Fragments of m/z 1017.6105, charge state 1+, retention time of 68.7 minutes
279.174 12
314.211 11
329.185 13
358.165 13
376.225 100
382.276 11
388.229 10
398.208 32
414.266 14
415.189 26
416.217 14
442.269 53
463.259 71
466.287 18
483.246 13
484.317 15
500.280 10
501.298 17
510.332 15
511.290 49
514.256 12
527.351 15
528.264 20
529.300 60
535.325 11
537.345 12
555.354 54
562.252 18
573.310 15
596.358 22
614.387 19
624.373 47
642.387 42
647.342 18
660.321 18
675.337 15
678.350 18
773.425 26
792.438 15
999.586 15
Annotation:
279.174 y2+
314.211 int LLS
329.185 int LSGA
376.225 y3+
463.259 y4+
484.317 b5+
527.351 a6+
537.345 b6-H2O+
555.354 b6+
573.310 y6-H2O+
614.387 a7+
624.373 b7-H2O+
642.387 b7+
678.350 y7+
773.425 y8-H2O+
999.586 parent-H2O+
Best match: ILLSGASPFL
Certainty: near certain
Could also be: -
PTMs: none
Formula: C49H80N10O13
Precursor error: +12.4 ppm
Explained intensity: 49%
Bonds covered: 5 of 9
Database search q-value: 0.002

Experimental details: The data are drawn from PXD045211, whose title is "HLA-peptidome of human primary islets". The sample material stems from Homo sapiens. The sample: material: pancreatic islets; clinical group: non-diabetic donor; treatment: none (untreated); extract: HLA class I-bound peptides (W6/32 immunoprecipitation). Digestion: none; peptides measured without protease treatment. Which instrument? timsTOF SCP.